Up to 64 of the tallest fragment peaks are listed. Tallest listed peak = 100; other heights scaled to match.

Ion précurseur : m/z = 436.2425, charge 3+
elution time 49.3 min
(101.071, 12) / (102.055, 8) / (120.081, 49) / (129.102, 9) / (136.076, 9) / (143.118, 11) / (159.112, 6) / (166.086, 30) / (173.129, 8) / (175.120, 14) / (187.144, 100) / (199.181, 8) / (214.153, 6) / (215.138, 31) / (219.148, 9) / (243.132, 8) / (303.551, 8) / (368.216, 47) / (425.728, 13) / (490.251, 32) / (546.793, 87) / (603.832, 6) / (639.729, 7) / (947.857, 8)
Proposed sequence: TLLEDGTFRVR - 99%
PTMs: none
Elemental formula: C57H95N17O18
Error: +1.2 ppm
Bond coverage: 5 of 10
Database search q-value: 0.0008
Protein's organism: Bos taurus
Observed mass: 1305.706 Da
Order not shown by the fragments: T1-L2, G6-V10
Assignments:
175.120  y1
368.216  y6²⁺
425.728  y7²⁺
490.251  y8²⁺
546.793  y9²⁺
215.138  b2
187.144  a2
243.132  LE internal
102.055  imm(E)
120.081  imm(F)

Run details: Species sampled: Bos taurus. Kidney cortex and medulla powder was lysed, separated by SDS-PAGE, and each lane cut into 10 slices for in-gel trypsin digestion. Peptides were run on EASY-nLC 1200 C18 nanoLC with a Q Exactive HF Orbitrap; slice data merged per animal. Protein digestion was performed with trypsin. Acquisition was done on Q Exactive HF.